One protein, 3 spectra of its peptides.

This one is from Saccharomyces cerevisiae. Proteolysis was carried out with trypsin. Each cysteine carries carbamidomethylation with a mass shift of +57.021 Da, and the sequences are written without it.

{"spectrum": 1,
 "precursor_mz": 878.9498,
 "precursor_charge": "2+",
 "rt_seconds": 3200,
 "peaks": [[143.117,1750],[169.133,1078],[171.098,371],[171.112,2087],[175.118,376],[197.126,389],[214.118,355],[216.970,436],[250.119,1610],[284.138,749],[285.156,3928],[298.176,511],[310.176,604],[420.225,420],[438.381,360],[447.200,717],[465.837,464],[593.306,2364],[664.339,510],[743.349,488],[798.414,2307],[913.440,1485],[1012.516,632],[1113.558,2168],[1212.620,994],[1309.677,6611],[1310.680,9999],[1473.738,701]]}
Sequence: AVNYPVTVDFTEVFR (very high, 99%)
Fragment ions: 175.118 is y1; 798.414 is y6; 913.440 is y7; 1012.516 is y8; 1113.558 is y9; 1212.620 is y10; 1309.677 is y11; 171.112 is b2; 285.156 is b3; 143.117 is a2; 169.133 is int PV-CO; 197.126 is int PV; 214.118 is int VN; 298.176 is int PVT; 1310.680 is y11 isotope

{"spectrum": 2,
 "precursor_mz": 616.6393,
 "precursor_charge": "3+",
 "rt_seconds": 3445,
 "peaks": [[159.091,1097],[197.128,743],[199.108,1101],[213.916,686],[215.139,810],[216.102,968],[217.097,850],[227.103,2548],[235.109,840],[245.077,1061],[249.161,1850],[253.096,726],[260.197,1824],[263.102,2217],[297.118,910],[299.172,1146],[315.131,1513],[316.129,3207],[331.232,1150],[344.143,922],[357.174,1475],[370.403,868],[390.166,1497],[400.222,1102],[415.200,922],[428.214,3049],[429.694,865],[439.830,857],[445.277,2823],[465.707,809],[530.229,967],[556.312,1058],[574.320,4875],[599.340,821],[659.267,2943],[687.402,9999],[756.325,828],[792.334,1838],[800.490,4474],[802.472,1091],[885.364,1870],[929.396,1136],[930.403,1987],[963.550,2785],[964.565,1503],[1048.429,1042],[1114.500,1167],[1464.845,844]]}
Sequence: WEVDEPEYILENALK (very high, 99%)
Fragment ions: 260.197 is y2; 331.232 is y3; 445.277 is y4; 574.320 is y5; 687.402 is y6; 800.490 is y7; 963.550 is y8; 316.129 is b2; 415.200 is b3; 530.229 is b4; 659.267 is b5; 756.325 is b6; 885.364 is b7; 1048.429 is b8; 556.312 is y5-H2O; 199.108 is int EP-CO; 227.103 is int EP; 245.077 is int DE; 297.118 is int ENA-H2O; 299.172 is int NAL; 315.131 is int ENA; 344.143 is int EVD; 357.174 is int LEN; 390.166 is int PEY; 428.214 is int LENA; 159.091 is imm. W

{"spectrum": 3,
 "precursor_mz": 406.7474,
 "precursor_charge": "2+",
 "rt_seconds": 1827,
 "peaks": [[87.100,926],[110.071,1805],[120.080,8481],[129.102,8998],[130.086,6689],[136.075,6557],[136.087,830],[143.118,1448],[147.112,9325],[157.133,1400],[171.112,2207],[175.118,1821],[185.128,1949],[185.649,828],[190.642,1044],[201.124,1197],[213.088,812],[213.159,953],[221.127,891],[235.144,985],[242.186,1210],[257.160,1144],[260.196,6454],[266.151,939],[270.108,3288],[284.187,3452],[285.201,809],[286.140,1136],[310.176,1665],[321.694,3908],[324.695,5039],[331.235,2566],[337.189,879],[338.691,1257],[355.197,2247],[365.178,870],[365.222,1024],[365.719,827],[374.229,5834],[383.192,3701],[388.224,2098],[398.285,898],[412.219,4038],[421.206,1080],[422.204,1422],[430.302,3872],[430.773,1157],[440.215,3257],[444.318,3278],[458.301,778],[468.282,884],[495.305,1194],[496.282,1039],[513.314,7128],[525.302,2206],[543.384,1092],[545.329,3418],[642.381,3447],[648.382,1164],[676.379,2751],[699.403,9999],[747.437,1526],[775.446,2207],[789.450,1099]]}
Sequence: IGPDGLIK (very high, 99%)
Fragment ions: 147.112 is y1; 260.196 is y2; 430.302 is y4; 545.329 is y5; 642.381 is y6; 321.694 is y6++; 699.403 is y7; 171.112 is b2; 383.192 is b4; 440.215 is b5; 129.102 is y1-H2O; 130.086 is y1-NH3; 242.186 is y2-H2O; 365.178 is b4-H2O; 422.204 is b5-H2O; 143.118 is a2; 355.197 is a4; 412.219 is a5; 270.108 is int GPD; 286.140 is int DGL

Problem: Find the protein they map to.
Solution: S-adenosyl-L-methionine-dependent tRNA 4-demethylwyosine synthase (TYW1, Q08960).

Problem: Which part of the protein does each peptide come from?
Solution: AVNYPVTVDFTEVFR (136-150), IGPDGLIK (183-190), WEVDEPEYILENALK (500-514).

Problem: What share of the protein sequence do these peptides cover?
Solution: Residues covered: 38; residues in the protein: 810; coverage: 5%.